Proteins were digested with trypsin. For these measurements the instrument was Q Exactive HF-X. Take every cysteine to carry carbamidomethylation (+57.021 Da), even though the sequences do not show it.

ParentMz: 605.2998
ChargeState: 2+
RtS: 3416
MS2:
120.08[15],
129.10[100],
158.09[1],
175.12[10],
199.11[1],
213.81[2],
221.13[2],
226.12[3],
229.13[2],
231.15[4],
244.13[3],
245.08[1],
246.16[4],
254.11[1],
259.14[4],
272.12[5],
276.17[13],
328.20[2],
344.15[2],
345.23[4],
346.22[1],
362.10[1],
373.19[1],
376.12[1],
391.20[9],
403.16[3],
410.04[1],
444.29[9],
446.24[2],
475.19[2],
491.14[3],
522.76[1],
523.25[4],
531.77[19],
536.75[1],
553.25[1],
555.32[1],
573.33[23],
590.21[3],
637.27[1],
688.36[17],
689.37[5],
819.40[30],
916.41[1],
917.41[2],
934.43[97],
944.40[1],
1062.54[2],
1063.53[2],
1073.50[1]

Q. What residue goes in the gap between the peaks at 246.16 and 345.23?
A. With a residue mass of 99.07, valine (V) matches the gap of 99.07.

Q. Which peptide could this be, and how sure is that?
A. FKDMDEVVAR (99%)

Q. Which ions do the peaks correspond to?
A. 120.08 = imm. F; 158.09 = y1-NH3; 175.12 = y1; 229.13 = y2-NH3; 244.13 = int. KD; 245.08 = int. DE; 246.16 = y2; 259.14 = b2-NH3; 276.17 = b2; 328.20 = y3-NH3; 344.15 = int. DEV; 345.23 = y3; 362.10 = int. DMD; 373.19 = b3-H2O; 376.12 = int. MDE; 391.20 = b3; 444.29 = y4; 475.19 = int. MDEV; 491.14 = int. DMDE; 522.76 = y9-H2O^2+; 523.25 = y9-NH3^2+; 531.77 = y9^2+; 573.33 = y5; 637.27 = b5; 688.36 = y6; 819.40 = y7; 916.41 = y8-H2O; 917.41 = y8-NH3; 934.43 = y8

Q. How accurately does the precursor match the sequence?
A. Theoretical m/z 605.3003; mass error -0.8 ppm.

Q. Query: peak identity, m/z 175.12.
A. Identity of m/z 175.12: y1 - the last residue (R), charge 1+.

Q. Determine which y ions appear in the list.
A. y1, y2, y3, y4, y5, y6, y7, y8 and y9.

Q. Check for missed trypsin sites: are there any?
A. The missed-cleavage count is 1, with no cut after K2.